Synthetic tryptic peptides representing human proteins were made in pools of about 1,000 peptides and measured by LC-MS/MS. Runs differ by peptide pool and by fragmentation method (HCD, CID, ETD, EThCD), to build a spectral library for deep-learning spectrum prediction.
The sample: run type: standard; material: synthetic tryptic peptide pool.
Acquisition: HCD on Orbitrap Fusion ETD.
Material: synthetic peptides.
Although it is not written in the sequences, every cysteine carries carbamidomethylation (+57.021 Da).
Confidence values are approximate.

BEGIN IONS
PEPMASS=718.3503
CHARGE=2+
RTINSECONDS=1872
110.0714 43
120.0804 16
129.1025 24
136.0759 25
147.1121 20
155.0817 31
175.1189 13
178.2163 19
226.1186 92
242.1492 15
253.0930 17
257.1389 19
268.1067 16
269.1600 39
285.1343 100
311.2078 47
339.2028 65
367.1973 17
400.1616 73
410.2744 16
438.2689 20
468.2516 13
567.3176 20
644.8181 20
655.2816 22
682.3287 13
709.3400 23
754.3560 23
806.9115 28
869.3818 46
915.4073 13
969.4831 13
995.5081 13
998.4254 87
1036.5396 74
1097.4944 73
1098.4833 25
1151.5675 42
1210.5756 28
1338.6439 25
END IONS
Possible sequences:
  FHDPDSAVVAQHL - 0.99
Bonds covered: 6 of 12
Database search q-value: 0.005
Specificity: one end was not made by the enzyme
Order not shown by the fragments: P4-V8, A10-Q11, H12-L13
Peak annotations:
m/z 269.16: y2
m/z 468.25: y4
m/z 567.32: y5
m/z 1036.54: y10
m/z 1151.57: y11
m/z 644.82: y12 2+
m/z 285.13: b2
m/z 400.16: b3
m/z 869.38: b8
m/z 257.14: a2
m/z 709.34: p-H2O 2+
m/z 110.07: immonium H
m/z 120.08: immonium F